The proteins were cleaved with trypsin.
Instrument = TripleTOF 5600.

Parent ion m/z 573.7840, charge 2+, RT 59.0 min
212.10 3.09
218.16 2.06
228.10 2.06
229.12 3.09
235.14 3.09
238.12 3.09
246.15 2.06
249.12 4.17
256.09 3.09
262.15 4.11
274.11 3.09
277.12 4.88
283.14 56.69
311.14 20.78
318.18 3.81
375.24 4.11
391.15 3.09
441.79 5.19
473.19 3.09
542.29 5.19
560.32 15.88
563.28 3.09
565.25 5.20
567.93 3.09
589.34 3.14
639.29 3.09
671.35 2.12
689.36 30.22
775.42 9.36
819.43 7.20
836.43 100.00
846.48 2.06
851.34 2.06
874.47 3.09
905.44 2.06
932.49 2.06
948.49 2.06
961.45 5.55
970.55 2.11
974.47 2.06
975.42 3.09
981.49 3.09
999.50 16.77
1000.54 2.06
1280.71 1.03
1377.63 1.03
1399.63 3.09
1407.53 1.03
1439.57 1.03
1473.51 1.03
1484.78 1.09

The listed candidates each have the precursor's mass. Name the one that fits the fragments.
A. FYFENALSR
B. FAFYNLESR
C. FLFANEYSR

FYFENALSR, option A.

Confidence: secure
Assigned peaks: 249.12 is FE-CO internal | 262.15 is y2 | 277.12 is FE internal | 283.14 is a2 | 311.14 is b2 | 375.24 is y3 | 560.32 is y5 | 671.35 is y6-H2O | 689.36 is y6 | 836.43 is y7 | 981.49 is y8-H2O | 999.50 is y8